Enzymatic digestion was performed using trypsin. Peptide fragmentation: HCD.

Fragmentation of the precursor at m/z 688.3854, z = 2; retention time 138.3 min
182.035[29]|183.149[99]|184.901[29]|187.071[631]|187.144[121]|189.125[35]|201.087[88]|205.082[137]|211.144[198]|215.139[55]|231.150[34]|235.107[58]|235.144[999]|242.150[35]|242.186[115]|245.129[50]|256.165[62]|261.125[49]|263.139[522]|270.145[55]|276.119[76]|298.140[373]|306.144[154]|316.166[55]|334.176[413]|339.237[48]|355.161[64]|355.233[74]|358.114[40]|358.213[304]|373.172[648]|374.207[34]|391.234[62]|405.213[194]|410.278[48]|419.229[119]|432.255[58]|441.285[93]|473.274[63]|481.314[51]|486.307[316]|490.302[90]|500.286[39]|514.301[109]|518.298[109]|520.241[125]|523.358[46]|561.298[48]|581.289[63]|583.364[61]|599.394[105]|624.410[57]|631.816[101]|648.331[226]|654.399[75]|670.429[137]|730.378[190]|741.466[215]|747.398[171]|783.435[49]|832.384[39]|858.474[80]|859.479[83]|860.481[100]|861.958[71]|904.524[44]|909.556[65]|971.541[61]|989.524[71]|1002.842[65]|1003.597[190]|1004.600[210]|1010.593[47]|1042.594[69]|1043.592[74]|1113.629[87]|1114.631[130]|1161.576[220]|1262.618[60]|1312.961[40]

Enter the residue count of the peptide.
Residues: 13.

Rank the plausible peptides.
- VYAALKPLFPAEG: 0.99

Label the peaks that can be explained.
205.08 [y2], 276.12 [y3], 373.17 [y4], 520.24 [y5], 730.38 [y7], 858.47 [y8], 1042.59 [y10], 1113.63 [y11], 263.14 [b2], 334.18 [b3], 405.21 [b4], 518.30 [b5], 1003.60 [b9], 187.07 [y2-H2O], 355.16 [y4-H2O], 245.13 [b2-H2O], 316.17 [b3-H2O], 500.29 [b5-H2O], 235.14 [a2], 490.30 [a5], 183.15 [internal PL-CO], 201.09 [internal AE], 211.14 [internal PL], 235.11 [internal YA], 242.19 [internal LK], 256.17 [internal AAL], 298.14 [internal PAE], 306.14 [internal YAA], 339.24 [internal LKP], 358.21 [internal PLF], 410.28 [internal ALKP], 419.23 [internal YAAL], 486.31 [internal KPLF], 859.48 [y8 isotope], 1004.60 [b9 isotope], 1043.59 [y10 isotope]